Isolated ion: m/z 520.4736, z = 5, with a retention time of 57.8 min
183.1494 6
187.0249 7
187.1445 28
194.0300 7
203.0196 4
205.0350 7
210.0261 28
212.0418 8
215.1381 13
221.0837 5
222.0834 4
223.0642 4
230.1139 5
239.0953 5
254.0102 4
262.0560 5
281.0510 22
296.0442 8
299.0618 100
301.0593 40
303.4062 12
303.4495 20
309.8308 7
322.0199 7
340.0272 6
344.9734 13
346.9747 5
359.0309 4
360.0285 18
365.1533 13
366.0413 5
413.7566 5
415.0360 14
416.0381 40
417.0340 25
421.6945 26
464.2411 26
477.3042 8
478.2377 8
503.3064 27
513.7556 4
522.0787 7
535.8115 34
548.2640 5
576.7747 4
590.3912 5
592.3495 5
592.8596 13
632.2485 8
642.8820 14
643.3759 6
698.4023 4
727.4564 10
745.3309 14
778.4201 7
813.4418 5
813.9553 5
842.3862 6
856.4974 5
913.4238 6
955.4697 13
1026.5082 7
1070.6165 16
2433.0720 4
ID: LC[Carbamidomethyl]ERGEPIAC[Carbamidomethyl]GATITLEHLTTKK
Estimated probability: 99%
Modifications: carbamidomethylation on C2 and carbamidomethylation on C10
Matched intensity: 24%
Cleavages seen: 11 of 22
Protein: MIR domain-containing protein (Dvir\GJ11011, B4M4W7)
Residues: 82-104
Order not fixed by the main ion series: L1-E6, C10-A12, T15-L16, T20-K23
Fragment assignments: y_4 477.3042, y_5 +L 590.3912, y_6 +H 727.4564, y_7 +E 856.4974, y_9 +TL 1070.6165, y_9^2 535.8115, y_10^2 +I 592.3495, y_11^2 +T 642.8820, b_6 745.3309, b_7 +P 842.3862, b_7^2 421.6945, b_8 +I 955.4697, b_8^2 478.2377, b_9 +A 1026.5082, b_9^2 513.7556, y_13-17^2 698.4023, y_14-17^2 778.4201, y_15-18^2 813.4418, internal-GAT 230.1139

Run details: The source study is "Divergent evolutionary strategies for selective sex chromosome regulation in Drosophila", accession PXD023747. Organism(s): Drosophila virilis. Sample conditions: treatment: FLAG-only control pull-down; extract: anti-FLAG affinity purification, on-bead tryptic digest. Enzymatic digestion was performed using trypsin. Spectra were recorded on Q Exactive HF using HCD fragmentation.